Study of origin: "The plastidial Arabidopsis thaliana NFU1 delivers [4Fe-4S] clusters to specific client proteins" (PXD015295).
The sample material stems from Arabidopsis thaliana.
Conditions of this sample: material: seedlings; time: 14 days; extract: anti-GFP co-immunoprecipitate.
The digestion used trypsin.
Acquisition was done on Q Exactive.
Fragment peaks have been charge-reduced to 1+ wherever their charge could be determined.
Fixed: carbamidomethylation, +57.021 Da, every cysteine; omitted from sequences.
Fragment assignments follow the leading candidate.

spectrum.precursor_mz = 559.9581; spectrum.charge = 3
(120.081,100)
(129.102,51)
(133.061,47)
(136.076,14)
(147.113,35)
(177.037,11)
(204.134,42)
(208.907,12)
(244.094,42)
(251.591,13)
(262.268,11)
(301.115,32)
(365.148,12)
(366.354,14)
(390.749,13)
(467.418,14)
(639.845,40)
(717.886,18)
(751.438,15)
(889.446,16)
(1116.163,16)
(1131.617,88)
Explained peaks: 147.113: y1; 204.134: y2; 1131.617: y10; 639.845: y11 2+; 717.886: y13 2+; 244.094: b2; 301.115: b3; 129.102: y1-H2O; 120.081: imm. F
Match: DQGVFPEIRFDAVGK, 0.90
Calculated mass: 1676.8522 Da
Backbone bonds with an ion: 6 of 14
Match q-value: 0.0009
Protein: Large ribosomal subunit protein uL5c (RPL5, O04603)
Position in protein: 189-203
Species: Arabidopsis thaliana
Observed mass: 1676.852 Da